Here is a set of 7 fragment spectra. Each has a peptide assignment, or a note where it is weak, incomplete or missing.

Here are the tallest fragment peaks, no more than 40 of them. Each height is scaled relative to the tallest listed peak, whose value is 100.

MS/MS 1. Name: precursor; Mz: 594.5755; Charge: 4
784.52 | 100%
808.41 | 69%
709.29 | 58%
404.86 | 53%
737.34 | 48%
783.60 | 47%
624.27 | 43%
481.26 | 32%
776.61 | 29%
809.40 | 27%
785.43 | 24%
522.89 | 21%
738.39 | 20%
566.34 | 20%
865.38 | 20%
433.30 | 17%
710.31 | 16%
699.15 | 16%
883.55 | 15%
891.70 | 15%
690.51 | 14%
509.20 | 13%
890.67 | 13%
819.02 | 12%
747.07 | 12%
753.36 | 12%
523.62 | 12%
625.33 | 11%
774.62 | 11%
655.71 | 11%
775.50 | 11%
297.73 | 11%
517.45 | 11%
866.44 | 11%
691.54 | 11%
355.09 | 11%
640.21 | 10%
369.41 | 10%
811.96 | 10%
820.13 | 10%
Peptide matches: {"RPQVLDVP(ox)YLLSIQLDSFQK": "70%"}
Ions assigned: y13(2+) 784.52 | b7 808.41 | b6 709.29 | b7(2+) 404.86 | y6 737.34 | y5 624.27 | b4 481.26 | b7+i 809.40 | y6+i 738.39 | a5 566.34 | y7 865.38 | y7(2+) 433.30 | b6+i 710.31 | y15(2+) 891.70 | b12-18(2+) 690.51 | y4 509.20 | b13-18(2+) 747.07 | y5+i 625.33 | b5(2+) 297.73 | y7+i 866.44 | b6(2+) 355.09

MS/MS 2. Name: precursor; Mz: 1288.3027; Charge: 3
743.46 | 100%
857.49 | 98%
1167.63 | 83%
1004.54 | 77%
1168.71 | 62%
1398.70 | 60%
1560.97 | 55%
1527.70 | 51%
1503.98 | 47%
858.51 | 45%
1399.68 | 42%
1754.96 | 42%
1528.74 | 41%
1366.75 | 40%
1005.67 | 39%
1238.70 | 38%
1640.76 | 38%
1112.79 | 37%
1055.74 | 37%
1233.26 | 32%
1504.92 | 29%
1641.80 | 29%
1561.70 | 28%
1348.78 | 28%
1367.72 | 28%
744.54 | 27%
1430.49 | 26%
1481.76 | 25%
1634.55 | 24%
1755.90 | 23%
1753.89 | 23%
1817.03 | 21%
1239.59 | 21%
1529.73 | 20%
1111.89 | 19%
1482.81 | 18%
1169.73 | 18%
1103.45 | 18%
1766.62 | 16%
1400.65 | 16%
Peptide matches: {"ALGIAGIFGGEHSGVN(deam)GETQNVLLEC(cam)AYFNPLSITGR": "45%", "ALGIAGIFGGEHSGVNGETQ(deam)NVLLEC(cam)AYFNPLSITGR": "5%"}
Ions assigned (top candidate): y7 or b8 743.46 | y8 or b10 857.49 | y10 1167.63 | y9 1004.54 | y12 1398.70 | y29(2+) or b30(2+) 1560.97 | y13 1527.70 | y27(2+) or b29(2+) 1503.98 | y12+i 1399.68 | y33(2+) 1754.96 | y13+i 1528.74 | b15 1366.75 | y9+i 1005.67 | y11 1238.70 | y14 1640.76 | b22(2+) 1055.74 | b25(2+) 1233.26 | y14+i 1641.80 | b27(2+) or b15-18 1348.78 | b15+i 1367.72 | b28(2+) or y26-18(2+) 1430.49 | b16 1481.76 | y30(2+) 1634.55 | y15 1753.89 | y11+i 1239.59 | b23(2+) 1111.89 | b16+i 1482.81

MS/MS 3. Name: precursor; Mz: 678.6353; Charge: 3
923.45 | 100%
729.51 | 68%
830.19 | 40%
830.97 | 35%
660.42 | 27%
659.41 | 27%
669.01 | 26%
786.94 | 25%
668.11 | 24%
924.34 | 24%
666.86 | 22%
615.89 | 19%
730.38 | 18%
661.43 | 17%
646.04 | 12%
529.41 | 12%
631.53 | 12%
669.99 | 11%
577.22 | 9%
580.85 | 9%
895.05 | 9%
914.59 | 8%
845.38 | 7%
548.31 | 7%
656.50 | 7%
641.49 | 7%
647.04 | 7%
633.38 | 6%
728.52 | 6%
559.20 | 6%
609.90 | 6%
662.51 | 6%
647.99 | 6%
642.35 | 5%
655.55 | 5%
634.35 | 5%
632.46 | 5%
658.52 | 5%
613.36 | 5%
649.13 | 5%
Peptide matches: {"GMGESN(deam)PVTGNTC(cam)DNVKPR": "95%"}
Chemical formula: C80H132N26O32S2
Matched intensity: 44%
Bond coverage: 9 of 18
Ions assigned: y17(2+) 923.45 | y13(2+) 729.51 | y15(2+) 830.19 | y14(2+) 786.94 | y11(2+) 631.53 | b6 577.22 | y10(2+) 580.85 | y16(2+) 895.05 | y6 728.52 | b6-18 559.20 | y5 613.36

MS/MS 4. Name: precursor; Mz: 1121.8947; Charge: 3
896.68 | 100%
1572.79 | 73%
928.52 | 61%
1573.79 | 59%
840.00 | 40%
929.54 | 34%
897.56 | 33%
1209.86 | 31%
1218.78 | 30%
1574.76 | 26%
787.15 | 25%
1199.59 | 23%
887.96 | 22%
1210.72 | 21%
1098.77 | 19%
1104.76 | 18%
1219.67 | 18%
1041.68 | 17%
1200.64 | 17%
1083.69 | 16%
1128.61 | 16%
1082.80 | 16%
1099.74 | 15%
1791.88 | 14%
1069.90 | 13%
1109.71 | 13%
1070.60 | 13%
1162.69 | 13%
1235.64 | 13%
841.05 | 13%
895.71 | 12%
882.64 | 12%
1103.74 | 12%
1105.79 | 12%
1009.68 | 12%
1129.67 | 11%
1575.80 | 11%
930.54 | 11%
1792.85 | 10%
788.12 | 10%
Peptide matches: {"HHQTYVNNAN(deam)AALENLPEFASLPVEELITK": "15%", "HHQTYVN(deam)NANAALENLPEFASLPVEELITK": "10%", "HHQTYVNN(deam)ANAALENLPEFASLPVEELITK": "10%", "HHQ(deam)TYVNNANAALENLPEFASLPVEELITK": "10%"}
Ions assigned (top candidate): b16(2+) 896.68 | y14 1572.79 | y8 928.52 | y14+i 1573.79 | b15(2+) 840.00 | y8+i 929.54 | b22(2+) 1218.78 | y14(2+) 787.15 | y11 1199.59 | y9 1041.68 | y11+i 1200.64 | y10 1128.61 | b16 1791.88 | b20-18(2+) 1109.71 | b18(2+) 1009.68 | y10+i 1129.67 | b16+i 1792.85

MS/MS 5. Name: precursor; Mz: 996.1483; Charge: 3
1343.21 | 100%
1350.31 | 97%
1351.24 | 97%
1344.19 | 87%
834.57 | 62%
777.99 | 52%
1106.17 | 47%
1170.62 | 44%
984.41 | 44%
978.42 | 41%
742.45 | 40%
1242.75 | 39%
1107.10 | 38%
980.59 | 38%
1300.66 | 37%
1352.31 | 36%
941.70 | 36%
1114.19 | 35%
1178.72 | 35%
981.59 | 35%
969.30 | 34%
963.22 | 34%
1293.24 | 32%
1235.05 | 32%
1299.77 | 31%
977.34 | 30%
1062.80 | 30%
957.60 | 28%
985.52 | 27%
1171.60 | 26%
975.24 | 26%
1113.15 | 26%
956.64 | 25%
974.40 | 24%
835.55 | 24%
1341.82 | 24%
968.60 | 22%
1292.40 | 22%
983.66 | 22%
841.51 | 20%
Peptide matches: {"VW(ox)TDEESNQTIIAGM(ox)GELHLDIIVDR": "65%"}
Ions assigned: y24(2+) 1343.21 | y15(2+) 834.57 | y14(2+) 777.99 | y20(2+) 1106.17 | y21(2+) 1170.62 | y13(2+) 742.45 | y8 980.59 | y17(2+) 941.70 | y22(2+) 1235.05 | b23(2+) 1299.77 | b8 977.34 | y19(2+) 1062.80 | y23(2+) 1292.40

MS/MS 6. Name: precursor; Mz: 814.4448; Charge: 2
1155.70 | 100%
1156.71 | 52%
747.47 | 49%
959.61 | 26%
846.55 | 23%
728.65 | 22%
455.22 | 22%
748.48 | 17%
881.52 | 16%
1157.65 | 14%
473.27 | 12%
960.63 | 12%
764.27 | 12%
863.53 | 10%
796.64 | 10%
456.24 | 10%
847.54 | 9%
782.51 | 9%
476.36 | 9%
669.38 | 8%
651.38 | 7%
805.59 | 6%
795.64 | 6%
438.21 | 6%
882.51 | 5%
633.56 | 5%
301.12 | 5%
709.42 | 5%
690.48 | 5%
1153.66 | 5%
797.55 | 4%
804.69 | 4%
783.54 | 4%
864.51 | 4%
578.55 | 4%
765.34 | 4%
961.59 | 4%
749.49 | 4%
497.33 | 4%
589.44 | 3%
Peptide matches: {"TAN(deam)GQPVLVGTISIEK": "90%", "TANGQ(deam)PVLVGTISIEK": "10%"}
Chemical formula: C71H122N18O25
Matched intensity: 84%
Bond coverage: 9 of 15
Ions assigned (top candidate): y11 1155.70 | y11+i 1156.71 | y7 747.47 | y9 959.61 | y8 846.55 | y14(2+) 728.65 | b5-18 455.22 | y7+i 748.48 | b9 881.52 | b5 473.27 | y9+i 960.63 | y15(2+) 764.27 | b9-18 863.53 | y8+i 847.54 | b8 782.51 | y4 476.36 | b7 669.38 | b7-18 651.38 | p-18(2+) 805.59 | b9+i 882.51 | y12-18(2+) 633.56 | y6 690.48 | b8+i 783.54 | y11(2+) 578.55 | y5 589.44

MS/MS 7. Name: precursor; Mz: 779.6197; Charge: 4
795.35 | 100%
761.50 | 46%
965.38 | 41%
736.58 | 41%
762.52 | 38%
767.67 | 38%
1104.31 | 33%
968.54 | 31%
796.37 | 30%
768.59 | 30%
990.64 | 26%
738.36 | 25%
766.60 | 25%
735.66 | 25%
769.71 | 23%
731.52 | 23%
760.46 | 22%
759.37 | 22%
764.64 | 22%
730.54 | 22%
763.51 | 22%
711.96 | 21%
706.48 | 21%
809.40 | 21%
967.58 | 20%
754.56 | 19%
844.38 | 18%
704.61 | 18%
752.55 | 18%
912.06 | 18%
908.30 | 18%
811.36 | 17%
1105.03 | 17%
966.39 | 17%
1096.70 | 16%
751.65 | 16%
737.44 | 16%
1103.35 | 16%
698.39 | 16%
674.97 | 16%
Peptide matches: {"FDHHSIVGDNW(ox)SPSLNLSQGLGDDFTLK": "15%", "FDHHSIVGDNWSP(ox)SLNLSQGLGDDFTLK": "10%"}
Ions assigned (top candidate): y7 795.35 | y9 965.38 | b20(2+) 1104.31 | b17(2+) 968.54 | y7+i 796.37 | y6 738.36 | b12(2+) 706.48 | b16(2+) 912.06 | y8 908.30 | y9+i 966.39

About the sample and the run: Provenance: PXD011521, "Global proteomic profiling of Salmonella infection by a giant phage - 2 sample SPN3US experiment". Protease: trypsin. Which instrument? LTQ Orbitrap Velos. MS2 resolution: low (0.5 m/z tolerance).